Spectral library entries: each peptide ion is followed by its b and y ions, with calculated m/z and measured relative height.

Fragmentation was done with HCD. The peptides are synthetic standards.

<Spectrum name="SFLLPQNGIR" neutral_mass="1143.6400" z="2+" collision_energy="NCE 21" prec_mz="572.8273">
<mz>175.12 235.11 288.20 342.69 345.22 348.19 399.24 455.78 459.27 461.28 529.31 558.33 587.33 684.38 686.39 797.46 800.43 857.45 910.55 970.54</mz>
<h>0.01 0.18 0.01 0.11 0.01 0.59 0.07 0.08 0.01 0.24 0.01 0.01 0.01 1.00 0.01 0.17 0.01 0.01 0.12 0.01</h>
<ann>"y1" "b2" "y2" "y6^2" "y3" "b3" "y7^2" "y8^2" "y4" "b4" "y9^2" "b5" "y5" "y6" "b6" "y7" "b7" "b8" "y8" "b9"</ann>
</Spectrum>

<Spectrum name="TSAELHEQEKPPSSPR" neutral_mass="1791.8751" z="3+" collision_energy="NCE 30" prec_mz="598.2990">
<mz>175.12 189.09 320.67 389.17 543.29 577.28 577.79 639.31 640.34 646.32 702.87 767.39 802.90 846.42 896.41 1025.45 1153.55</mz>
<h>0.12 0.24 1.00 0.12 0.33 0.13 0.10 0.12 0.97 0.35 0.34 0.23 0.50 0.23 0.10 0.26 0.13</h>
<ann>"y1" "b2" "y6^2" "b4" "y5" "b10^2" "y10^2" "b6" "y6" "y11^2" "y12^2" "y13^2" "y14^2" "y15^2" "b8" "b9" "b10"</ann>
</Spectrum>

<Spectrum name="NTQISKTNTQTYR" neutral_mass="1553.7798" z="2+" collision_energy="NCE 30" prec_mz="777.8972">
<mz>175.12 216.10 338.18 344.16 439.23 457.24 506.26 544.27 549.78 567.29 606.32 668.34 670.35 672.37 720.88 773.42 782.38 883.43 1011.52 1098.55 1211.64 1339.70</mz>
<h>0.12 0.14 0.02 0.43 0.09 0.17 0.02 0.05 0.10 0.05 0.07 0.07 0.26 0.01 0.21 0.06 0.18 0.52 0.26 1.00 0.40 0.09</h>
<ann>"y1" "b2" "y2" "b3" "y3" "b4" "y8^2" "b5" "y9^2" "y4" "y10^2" "y5" "y11^2" "b6" "y12^2" "b7" "y6" "y7" "y8" "y9" "y10" "y11"</ann>
</Spectrum>

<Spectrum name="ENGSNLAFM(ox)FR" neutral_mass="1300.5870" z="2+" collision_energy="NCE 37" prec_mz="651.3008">
<mz>175.12 244.09 322.19 469.22 616.29 687.33 800.41</mz>
<h>1.00 0.09 0.42 0.19 0.57 0.72 0.25</h>
<ann>"y1" "b2" "y2" "y3" "y4" "y5" "y6"</ann>
</Spectrum>

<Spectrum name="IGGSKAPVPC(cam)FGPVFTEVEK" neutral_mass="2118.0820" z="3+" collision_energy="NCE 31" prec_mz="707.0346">
<mz>147.11 171.11 228.13 276.16 306.18 315.17 375.22 404.24 443.26 474.76 484.26 503.27 504.27 514.30 586.30 605.31 611.35 656.82 705.34 710.42 752.38 851.45 948.50 967.50 1003.51 1005.53 1114.57 1152.59 1171.59 1312.62 1409.68 1605.80</mz>
<h>0.21 0.11 0.04 0.07 0.05 0.03 0.05 0.05 0.07 0.24 0.08 0.10 0.05 0.17 0.05 0.12 0.08 0.04 0.66 1.00 0.31 0.09 0.41 0.12 0.18 0.46 0.05 0.32 0.08 0.09 0.11 0.04</h>
<ann>"y1" "b2" "b3" "y2" "b7^2" "b4" "y3" "b9^2" "b5" "y8^2" "b10^2" "y9^2" "y4" "b6" "b12^2" "y5" "b7" "y11^2" "y12^2" "b8" "y6" "y7" "y8" "b10" "y19^2" "y9" "b11" "y10" "b12" "y11" "y12" "y14"</ann>
</Spectrum>

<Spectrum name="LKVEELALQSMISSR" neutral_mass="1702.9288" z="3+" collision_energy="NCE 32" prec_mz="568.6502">
<mz>175.12 231.64 242.19 262.15 297.16 341.25 349.18 356.72 392.23 404.70 448.78 461.24 462.27 470.30 512.81 556.32 593.31 599.34 680.34 682.35 712.42 783.46 808.40 896.55 921.48 992.52 1024.60 1111.64 1242.68</mz>
<h>0.08 0.02 0.07 0.07 0.01 0.03 0.45 0.01 0.04 0.02 0.02 0.01 0.65 0.03 0.01 0.04 0.31 0.09 1.00 0.08 0.14 0.55 0.34 0.17 0.06 0.02 0.03 0.03 0.01</h>
<ann>"y1" "y4^2" "b2" "y2" "y5^2" "b3" "y3" "b6^2" "b7^2" "y7^2" "b8^2" "y8^2" "y4" "b4" "b9^2" "b10^2" "y5" "b5" "y6" "y12^2" "b6" "b7" "y7" "b8" "y8" "y9" "b9" "b10" "b11"</ann>
</Spectrum>

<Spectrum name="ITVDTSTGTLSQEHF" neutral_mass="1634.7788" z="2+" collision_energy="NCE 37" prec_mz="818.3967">
<mz>166.09 215.14 303.15 429.23 432.19 560.25 647.28 760.36 861.41 918.43 1019.48 1106.51 1207.56 1322.59 1421.65</mz>
<h>0.02 0.70 1.00 0.07 0.27 0.15 0.50 0.17 0.11 0.30 0.24 0.21 0.12 0.18 0.07</h>
<ann>"y1" "b2" "y2" "b4" "y3" "y4" "y5" "y6" "y7" "y8" "y9" "y10" "y11" "y12" "y13"</ann>
</Spectrum>

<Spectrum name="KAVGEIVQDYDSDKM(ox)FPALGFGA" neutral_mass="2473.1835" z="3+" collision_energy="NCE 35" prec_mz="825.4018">
<mz>147.08 200.14 294.14 299.21 351.17 356.23 464.25 485.27 598.36 632.34 697.42 774.88 848.40 921.93 940.51 1005.98 1091.03</mz>
<h>0.85 0.21 0.57 0.35 0.31 0.12 0.18 0.52 1.00 0.36 0.67 0.12 0.32 0.50 0.41 0.34 0.18</h>
<ann>"y2" "b2" "y3" "b3" "y4" "b4" "y5" "b5" "b6" "y7" "b7" "b14^2" "b15^2" "b16^2" "b9" "b18^2" "b20^2"</ann>
</Spectrum>

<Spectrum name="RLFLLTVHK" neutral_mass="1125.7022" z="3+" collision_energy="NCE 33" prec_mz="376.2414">
<mz>147.11 192.12 242.65 270.19 284.17 299.19 383.24 417.26 484.29 490.81 530.34 597.37 643.43 710.46 744.48 843.55</mz>
<h>0.09 0.01 0.02 0.30 0.57 0.01 0.12 1.00 0.32 0.01 0.66 0.13 0.07 0.01 0.01 0.01</h>
<ann>"y1" "y3^2" "y4^2" "b2" "y2" "y5^2" "y3" "b3" "y4" "b8^2" "b4" "y5" "b5" "y6" "b6" "b7"</ann>
</Spectrum>

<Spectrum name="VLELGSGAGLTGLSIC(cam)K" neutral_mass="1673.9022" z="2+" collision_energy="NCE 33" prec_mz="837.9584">
<mz>147.11 213.16 307.14 342.20 420.23 507.26 677.37 778.41 891.50 948.52 1019.56 1076.58 1163.61 1220.63 1333.71 1462.76</mz>
<h>0.22 1.00 0.48 0.64 0.13 0.51 0.40 0.40 0.17 0.45 0.23 0.37 0.27 0.79 0.29 0.16</h>
<ann>"y1" "b2" "y2" "b3" "y3" "y4" "y6" "y7" "y8" "y9" "y10" "y11" "y12" "y13" "y14" "y15"</ann>
</Spectrum>

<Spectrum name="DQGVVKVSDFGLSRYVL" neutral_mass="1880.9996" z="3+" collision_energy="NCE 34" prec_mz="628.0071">
<mz>132.10 231.17 244.09 301.11 400.18 499.25 550.33 637.37 692.39 726.41 741.92 744.89 750.45 807.47 819.96 928.47 954.54 1069.57 1156.60 1255.67</mz>
<h>0.96 0.13 1.00 0.55 0.21 0.09 0.08 0.90 0.30 0.19 0.13 0.20 0.37 0.96 0.29 0.21 0.43 0.20 0.47 0.23</h>
<ann>"y1" "y2" "b2" "b3" "b4" "b5" "y4" "y5" "y12^2" "b7" "y13^2" "b14^2" "y6" "y7" "y15^2" "b9" "y8" "y9" "y10" "y11"</ann>
</Spectrum>

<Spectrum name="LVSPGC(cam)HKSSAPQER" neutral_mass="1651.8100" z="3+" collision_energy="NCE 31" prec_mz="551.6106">
<mz>175.12 213.16 265.14 300.19 451.74 520.27 529.27 600.28 628.79 675.34 677.32 687.34 720.84 770.37 774.37 1039.53 1256.58</mz>
<h>0.03 0.19 0.02 0.04 0.01 0.03 0.08 0.05 0.15 0.01 0.40 0.04 1.00 0.10 0.12 0.02 0.01</h>
<ann>"y1" "b2" "y4^2" "b3" "y8^2" "y9^2" "y4" "y10^2" "y11^2" "b13^2" "y12^2" "y6" "y13^2" "y14^2" "y7" "y9" "y11"</ann>
</Spectrum>

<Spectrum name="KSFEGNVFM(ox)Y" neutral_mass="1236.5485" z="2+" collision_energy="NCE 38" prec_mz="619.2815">
<mz>182.08 216.13 275.14 329.12 332.16 363.20 381.69 455.23 476.18 492.25 549.27 663.31 762.38 909.45 1056.48</mz>
<h>0.30 0.05 0.01 0.51 0.04 0.05 0.02 0.01 0.06 0.11 0.08 0.51 1.00 0.28 0.01</h>
<ann>"y1" "b2" "b5^2" "y2" "b6^2" "b3" "b7^2" "b8^2" "y3" "b4" "b5" "b6" "b7" "b8" "b9"</ann>
</Spectrum>